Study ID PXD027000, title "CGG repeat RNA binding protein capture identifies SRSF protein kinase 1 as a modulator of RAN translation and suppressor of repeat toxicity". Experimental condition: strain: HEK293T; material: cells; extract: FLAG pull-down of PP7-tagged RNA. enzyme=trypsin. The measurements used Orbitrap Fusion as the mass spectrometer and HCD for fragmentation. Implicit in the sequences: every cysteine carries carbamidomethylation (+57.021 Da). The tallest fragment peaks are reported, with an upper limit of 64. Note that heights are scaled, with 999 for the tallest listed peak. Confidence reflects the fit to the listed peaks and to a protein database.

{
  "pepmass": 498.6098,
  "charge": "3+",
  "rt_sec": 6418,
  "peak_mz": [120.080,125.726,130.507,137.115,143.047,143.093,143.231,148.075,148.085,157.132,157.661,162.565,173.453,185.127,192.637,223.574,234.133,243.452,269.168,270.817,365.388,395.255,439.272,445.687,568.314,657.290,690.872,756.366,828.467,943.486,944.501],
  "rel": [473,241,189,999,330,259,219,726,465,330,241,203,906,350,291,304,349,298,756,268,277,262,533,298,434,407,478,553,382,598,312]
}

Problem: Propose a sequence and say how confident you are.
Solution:
  IATEK(+8.01)DFLEAVNK(+8.01), confident, 99%

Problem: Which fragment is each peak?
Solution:
m/z 120.080: imm F
m/z 137.115: y(1)-H2O
m/z 157.132: a(2)
m/z 185.127: b(2)
m/z 269.168: y(2)
m/z 439.272: y(4)
m/z 568.314: y(5)
m/z 690.872: y(12)++
m/z 828.467: y(7)
m/z 943.486: y(8)